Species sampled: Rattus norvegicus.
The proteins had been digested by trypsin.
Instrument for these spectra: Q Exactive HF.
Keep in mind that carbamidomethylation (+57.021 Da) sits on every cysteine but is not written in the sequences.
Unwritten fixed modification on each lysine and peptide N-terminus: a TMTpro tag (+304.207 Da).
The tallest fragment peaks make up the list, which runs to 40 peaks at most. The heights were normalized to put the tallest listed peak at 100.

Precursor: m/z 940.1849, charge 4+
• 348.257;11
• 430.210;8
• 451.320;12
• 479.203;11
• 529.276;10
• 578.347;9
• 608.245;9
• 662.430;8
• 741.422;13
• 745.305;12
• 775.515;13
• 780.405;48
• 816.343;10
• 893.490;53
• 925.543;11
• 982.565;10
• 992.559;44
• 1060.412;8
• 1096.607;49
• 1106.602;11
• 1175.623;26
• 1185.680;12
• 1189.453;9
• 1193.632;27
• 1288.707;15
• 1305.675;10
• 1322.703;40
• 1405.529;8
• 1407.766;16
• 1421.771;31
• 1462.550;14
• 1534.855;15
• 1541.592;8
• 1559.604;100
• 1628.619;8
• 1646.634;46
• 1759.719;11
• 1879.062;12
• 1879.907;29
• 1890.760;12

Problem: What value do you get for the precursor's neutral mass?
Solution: Take the m/z, subtract 1.00728, multiply what remains by 4, and you get 3756.710 Da.

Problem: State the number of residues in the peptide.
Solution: Residues: 32.

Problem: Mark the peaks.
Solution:
479.203,y(4)
578.347,b(3)
608.245,y(5)
745.305,y(6)
780.405,b(5)
816.343,y(7)
893.490,b(6)
992.559,b(7)
1060.412,y(9)
1106.602,b(8)
1175.623,b(9)-H2O
1189.453,y(10)
1193.632,b(9)
1288.707,b(10)-H2O
1405.529,y(12)
1407.766,b(11)
1462.550,y(13)
1541.592,y(14)-H2O
1559.604,y(14)
1628.619,y(15)-H2O
1646.634,y(15)
1759.719,y(16)
1890.760,y(17)

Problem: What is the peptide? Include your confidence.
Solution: SSVSDLVNSLTSEMLMLSPGSEEDEAHEGCSR - almost certain, 99%